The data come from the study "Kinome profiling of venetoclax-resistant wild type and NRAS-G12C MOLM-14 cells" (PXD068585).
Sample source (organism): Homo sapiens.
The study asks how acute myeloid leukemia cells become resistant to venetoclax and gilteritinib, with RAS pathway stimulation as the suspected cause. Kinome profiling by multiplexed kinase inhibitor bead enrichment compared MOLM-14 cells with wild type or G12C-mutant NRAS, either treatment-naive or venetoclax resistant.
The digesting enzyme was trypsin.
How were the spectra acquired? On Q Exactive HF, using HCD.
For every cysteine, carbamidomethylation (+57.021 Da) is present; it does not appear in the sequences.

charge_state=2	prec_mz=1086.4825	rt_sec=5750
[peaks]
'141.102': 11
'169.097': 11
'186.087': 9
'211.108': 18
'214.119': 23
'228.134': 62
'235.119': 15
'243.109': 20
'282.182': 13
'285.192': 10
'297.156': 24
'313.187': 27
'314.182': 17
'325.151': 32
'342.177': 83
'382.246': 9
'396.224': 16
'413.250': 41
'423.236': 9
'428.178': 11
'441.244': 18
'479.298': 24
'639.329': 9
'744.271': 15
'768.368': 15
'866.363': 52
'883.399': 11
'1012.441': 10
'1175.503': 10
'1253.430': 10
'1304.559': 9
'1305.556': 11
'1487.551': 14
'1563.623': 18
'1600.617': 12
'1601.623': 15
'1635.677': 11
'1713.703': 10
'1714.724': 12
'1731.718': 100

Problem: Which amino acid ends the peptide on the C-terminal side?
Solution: The residue is leucine or isoleucine (L/I).

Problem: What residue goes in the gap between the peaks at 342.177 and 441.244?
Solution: For a gap of 99.067, the match is valine (V), with residue mass 99.068.

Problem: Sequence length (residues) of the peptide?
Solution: The peptide has 20 residues.

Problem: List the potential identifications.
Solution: VQGGVPAGSDEYEDECPHLI
How sure: 0.99

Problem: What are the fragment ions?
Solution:
382.246: y3
479.298: y4
639.329: y5
768.368: y6
883.399: y7
1012.441: y8
1175.503: y9
1304.559: y10
1563.623: y13
1731.718: y15
866.363: y15++
228.134: b2
342.177: b4
441.244: b5
1713.703: y15-H2O
211.108: b2-NH3
325.151: b4-NH3
423.236: b5-H2O
314.182: a4
413.250: a5
141.102: internal PA-CO
169.097: internal PA
186.087: internal QG
214.119: internal GGV
235.119: internal PH
243.109: internal QGG
428.178: internal PAGSD
1305.556: y10 M+1

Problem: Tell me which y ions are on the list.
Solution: y3, y4, y5, y6, y7, y8, y9, y10, y13 and y15.

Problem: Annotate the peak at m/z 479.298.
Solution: m/z 479.298 is identified as y4, representing the last 4 residues (PHLI), charge 1+.